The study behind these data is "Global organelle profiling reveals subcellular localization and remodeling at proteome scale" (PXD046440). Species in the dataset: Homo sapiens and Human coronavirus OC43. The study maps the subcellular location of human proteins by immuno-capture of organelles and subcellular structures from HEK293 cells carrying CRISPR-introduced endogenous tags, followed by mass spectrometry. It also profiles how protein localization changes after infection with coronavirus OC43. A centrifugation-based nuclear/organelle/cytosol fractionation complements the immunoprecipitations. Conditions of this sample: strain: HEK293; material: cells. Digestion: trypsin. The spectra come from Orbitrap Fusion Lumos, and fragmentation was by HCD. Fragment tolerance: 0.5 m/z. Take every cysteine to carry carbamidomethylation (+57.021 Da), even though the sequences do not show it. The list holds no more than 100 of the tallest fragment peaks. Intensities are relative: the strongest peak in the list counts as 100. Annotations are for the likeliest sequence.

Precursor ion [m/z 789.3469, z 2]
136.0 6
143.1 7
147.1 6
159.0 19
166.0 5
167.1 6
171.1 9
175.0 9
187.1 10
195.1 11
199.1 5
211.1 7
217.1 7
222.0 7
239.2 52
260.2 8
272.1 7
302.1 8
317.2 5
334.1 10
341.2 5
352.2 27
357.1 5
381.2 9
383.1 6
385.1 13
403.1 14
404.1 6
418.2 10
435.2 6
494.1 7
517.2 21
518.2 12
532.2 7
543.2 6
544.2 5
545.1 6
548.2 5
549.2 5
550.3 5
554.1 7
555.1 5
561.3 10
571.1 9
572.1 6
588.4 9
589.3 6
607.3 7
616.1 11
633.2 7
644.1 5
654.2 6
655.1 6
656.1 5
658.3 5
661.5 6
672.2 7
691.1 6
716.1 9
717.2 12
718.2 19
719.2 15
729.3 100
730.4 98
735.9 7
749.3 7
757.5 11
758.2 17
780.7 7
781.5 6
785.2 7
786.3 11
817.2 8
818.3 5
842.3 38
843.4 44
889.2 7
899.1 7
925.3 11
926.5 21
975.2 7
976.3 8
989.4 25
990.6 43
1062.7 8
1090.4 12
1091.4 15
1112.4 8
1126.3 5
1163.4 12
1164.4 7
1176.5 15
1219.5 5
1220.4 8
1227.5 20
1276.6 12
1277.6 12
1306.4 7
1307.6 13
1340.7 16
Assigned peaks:
175.0 y1
187.1 b2
302.1 b3
385.1 b4-H2O
403.1 b4
418.2 y3
517.2 y4
561.3 a5
571.1 b5-H2O
588.4 y9^2
718.2 b6-H2O
729.3 y6
842.3 y7
989.4 y8
1276.6 y10
1277.6 y10 13C
Match: GEDTWM(+15.99)LPDVNER, almost certain
Modifications: oxidation on M6 | Molecular formula: C66H100N18O25S | Bond coverage: 9 of 12 | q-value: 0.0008 | Order taken from the database: G1-E2, P8-D9, N11-E12